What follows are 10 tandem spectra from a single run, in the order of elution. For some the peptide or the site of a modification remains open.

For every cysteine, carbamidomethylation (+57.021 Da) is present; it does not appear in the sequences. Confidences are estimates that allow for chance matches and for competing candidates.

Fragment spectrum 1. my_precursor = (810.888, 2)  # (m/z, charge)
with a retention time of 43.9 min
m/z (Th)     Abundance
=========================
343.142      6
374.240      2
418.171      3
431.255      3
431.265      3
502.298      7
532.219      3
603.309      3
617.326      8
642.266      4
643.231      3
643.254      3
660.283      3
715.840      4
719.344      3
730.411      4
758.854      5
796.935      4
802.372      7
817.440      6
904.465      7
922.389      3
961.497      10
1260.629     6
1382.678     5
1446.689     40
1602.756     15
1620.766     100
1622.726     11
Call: SSWGNQGSSIDAGQVK, probability 99%
Matched intensity: 81%; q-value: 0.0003
Interpreted peaks: b3-H2O 343.142, y3 374.240, b4 418.171, y4 431.265, y5 502.298, b5 532.219, y6 617.326, b6-H2O 642.266, b6-NH3 643.254, b6 660.283, y7 730.411, y15-NH3++ 758.854, precursor-NH3++ 802.372, y8 817.440, y9 904.465, y10 961.497, y13 1260.629, y14 1446.689, precursor 1620.766

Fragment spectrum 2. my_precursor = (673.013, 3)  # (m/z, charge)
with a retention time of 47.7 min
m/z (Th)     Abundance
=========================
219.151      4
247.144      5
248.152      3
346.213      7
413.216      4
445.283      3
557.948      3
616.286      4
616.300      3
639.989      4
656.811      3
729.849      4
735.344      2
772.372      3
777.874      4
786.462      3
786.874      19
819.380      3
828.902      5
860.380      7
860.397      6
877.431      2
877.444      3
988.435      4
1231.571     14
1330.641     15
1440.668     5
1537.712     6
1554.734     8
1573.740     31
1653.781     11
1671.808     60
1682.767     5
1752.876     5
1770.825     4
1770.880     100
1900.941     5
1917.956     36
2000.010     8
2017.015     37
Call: VFVVNQVNKEGQFDEHK, probability 99%
Matched intensity: 80%; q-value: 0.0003; Protein match: Uncharacterized protein (A0A6M4B9T0)
Interpreted peaks: a2 219.151, b2 247.144, b3 346.213, y3 413.216, b4 445.283, y10++ 616.286, y16+++ 639.989, y11-H2O++ 656.811, y12++ 729.849, y13-H2O++ 777.874, b7 786.462, y13++ 786.874, y7 860.397, y15-NH3++ 877.431, y10 1231.571, y11 1330.641, y12-H2O 1440.668, y13-H2O 1554.734, y14-H2O 1653.781, y14 1671.808, y15-H2O 1752.876, y15 1770.880, y16-NH3 1900.941, y16 1917.956, precursor 2017.015

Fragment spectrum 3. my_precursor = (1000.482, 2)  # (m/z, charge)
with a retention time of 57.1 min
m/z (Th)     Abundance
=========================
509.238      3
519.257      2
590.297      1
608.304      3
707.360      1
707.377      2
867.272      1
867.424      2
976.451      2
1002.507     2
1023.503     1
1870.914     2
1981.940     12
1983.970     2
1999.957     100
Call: EHELVVGTSASFSHWEGK, probability 90%
Matched intensity: 85%; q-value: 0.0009
Interpreted peaks: b4 509.238, y4 519.257, b5-H2O 590.297, b5 608.304, b6 707.377, y16++ 867.424, b10 1023.503, y17 1870.914, precursor 1999.957

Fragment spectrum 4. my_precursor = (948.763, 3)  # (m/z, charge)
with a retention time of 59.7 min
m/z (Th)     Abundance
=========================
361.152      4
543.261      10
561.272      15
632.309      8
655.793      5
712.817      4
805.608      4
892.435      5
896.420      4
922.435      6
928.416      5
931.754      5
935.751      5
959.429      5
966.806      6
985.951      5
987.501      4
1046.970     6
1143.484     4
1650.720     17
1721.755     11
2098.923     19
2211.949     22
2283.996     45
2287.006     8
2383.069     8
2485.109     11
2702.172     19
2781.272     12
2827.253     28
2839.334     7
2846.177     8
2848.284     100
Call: AAAM(+15.99)TVANETFAPEGGDM(+15.99)DIRPYDGGR, probability 90%
Matched intensity: 39%; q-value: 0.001; Protein match: Internal (Core) protein (A0A6M4B765)
Interpreted peaks: b4 361.152, b6-H2O 543.261, b6 561.272, b7 632.309, y11++ 655.793, y13++ 712.817, y15 1650.720, y16 1721.755, y19 2098.923, y21 2283.996, y22 2383.069, y25 2702.172

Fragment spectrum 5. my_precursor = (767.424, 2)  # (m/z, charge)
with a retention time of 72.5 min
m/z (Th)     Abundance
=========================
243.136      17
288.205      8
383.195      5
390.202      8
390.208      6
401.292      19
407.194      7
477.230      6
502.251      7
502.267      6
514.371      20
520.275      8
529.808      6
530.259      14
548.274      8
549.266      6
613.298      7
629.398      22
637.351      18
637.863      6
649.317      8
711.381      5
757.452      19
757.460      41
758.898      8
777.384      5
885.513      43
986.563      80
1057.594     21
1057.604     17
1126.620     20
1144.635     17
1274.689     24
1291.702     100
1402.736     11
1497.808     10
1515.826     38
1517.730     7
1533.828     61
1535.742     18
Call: LEFSATQQDLILR, probability 99%
Matched intensity: 78%; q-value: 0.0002
Interpreted peaks: b2 243.136, y2 288.205, b3 390.202, y3 401.292, internal FSAT 407.194, b4 477.230, y4 514.371, a5 520.275, b5-H2O 530.259, b5 548.274, y5 629.398, y11-H2O++ 637.351, b6 649.317, y6 757.460, precursor-NH3++ 758.898, b7 777.384, y7 885.513, y8 986.563, y9 1057.604, y10-H2O 1126.620, y10 1144.635, y11-NH3 1274.689, y11 1291.702, y12-H2O 1402.736, precursor 1533.828

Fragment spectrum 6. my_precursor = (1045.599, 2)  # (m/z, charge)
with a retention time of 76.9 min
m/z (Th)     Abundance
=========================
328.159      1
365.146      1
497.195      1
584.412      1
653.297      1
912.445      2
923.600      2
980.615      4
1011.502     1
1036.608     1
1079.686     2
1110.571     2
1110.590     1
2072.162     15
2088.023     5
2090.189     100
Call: QAQADGVELVVGPLEKPLVK, probability 90%
Matched intensity: 84%; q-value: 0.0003
Interpreted peaks: b3 328.159, b5-NH3 497.195, y5 584.412, b7-NH3 653.297, b9 912.445, y8 923.600, y9 980.615, b10 1011.502, precursor-H2O++ 1036.608, y10 1079.686, b11 1110.571, precursor 2090.189

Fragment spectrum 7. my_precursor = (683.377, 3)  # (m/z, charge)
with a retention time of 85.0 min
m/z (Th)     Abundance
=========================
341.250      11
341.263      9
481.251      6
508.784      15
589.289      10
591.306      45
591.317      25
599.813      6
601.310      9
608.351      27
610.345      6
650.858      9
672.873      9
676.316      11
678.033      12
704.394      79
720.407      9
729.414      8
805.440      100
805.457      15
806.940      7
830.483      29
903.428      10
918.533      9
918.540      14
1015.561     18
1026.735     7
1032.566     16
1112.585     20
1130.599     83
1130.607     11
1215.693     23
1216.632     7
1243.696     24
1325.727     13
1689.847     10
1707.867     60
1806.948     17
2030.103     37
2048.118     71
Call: IKVPSTGFWNITIDTVTR, probability 90%
Matched intensity: 73%; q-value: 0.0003
Interpreted peaks: b3 341.250, b9++ 508.784, y5 591.306, y10-NH3++ 601.310, b12++ 672.873, y6 704.394, b13-H2O++ 720.407, b13++ 729.414, y7 805.440, b8 830.483, y8 918.533, y9-NH3 1015.561, y9 1032.566, b10-H2O 1112.585, b10 1130.599, a11 1215.693, b11 1243.696, y15-H2O 1689.847, y15 1707.867, y16 1806.948, precursor 2048.118

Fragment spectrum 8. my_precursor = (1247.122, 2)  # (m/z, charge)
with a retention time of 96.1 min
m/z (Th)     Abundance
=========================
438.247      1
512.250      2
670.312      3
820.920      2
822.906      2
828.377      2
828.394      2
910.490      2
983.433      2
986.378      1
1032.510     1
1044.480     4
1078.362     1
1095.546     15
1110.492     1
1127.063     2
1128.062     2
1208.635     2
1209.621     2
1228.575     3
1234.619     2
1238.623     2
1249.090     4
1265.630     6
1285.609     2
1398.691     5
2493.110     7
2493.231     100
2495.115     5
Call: LQYDYDFVALGLPGLSASASYSR, probability 90%
Matched intensity: 79%; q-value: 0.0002
Interpreted peaks: y4 512.250, y6 670.312, y8 828.377, b8 1044.480, y11 1095.546, y12 1208.635, b10 1228.575, precursor-NH3++ 1238.623, y13 1265.630, b11 1285.609, b12 1398.691, precursor 2493.231

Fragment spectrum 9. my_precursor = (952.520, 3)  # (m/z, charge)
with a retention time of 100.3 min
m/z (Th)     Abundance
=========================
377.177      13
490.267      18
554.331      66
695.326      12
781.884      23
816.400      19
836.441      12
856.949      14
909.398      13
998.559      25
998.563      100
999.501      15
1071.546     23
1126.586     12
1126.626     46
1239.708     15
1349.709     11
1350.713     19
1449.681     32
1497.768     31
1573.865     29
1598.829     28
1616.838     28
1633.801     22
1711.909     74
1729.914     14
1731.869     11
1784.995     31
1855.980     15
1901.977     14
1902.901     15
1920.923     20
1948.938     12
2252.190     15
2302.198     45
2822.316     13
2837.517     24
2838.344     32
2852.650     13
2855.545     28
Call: LQAQIPDAYAPLSFTIQPGQILLSDR, probability 90%
Matched intensity: 58%; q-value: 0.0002
Interpreted peaks: y3 377.177, y4 490.267, b5 554.331, y9 998.563, b10 1071.546, y10 1126.626, y11 1239.708, b13-H2O 1350.713, b14-H2O 1497.768, b15-H2O 1598.829, b15 1616.838, b16-H2O 1711.909, b16 1729.914, y16 1784.995, y21 2302.198, precursor 2855.545

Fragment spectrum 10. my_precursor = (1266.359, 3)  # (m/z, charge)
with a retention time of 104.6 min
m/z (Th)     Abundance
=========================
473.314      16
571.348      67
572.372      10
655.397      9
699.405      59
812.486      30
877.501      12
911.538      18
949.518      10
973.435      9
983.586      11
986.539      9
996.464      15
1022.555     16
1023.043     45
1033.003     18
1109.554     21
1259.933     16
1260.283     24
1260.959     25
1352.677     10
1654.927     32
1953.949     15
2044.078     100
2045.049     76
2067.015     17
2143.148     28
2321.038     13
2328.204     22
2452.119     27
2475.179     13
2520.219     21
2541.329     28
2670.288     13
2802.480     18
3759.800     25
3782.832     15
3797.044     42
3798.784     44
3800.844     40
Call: SAIAQALLDLFLNVNAVPASSTGEAM(+15.99)TLAVLQPVLDK, probability 60%; other, probability 40%
Interpreted peaks: y5 571.348, y6 699.405, y7 812.486, y8 911.538, y20++ 1022.555, b16 1654.927, y20 2044.078, y21 2143.148, y23 2328.204, y25 2541.329, precursor 3797.044

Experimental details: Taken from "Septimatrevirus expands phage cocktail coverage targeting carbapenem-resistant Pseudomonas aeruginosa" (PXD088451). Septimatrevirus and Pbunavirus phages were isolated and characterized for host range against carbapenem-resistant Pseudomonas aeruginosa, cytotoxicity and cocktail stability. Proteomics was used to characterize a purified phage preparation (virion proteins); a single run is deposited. Proteolytic enzyme: trypsin. Tandem mass spectra were obtained on timsTOF HT.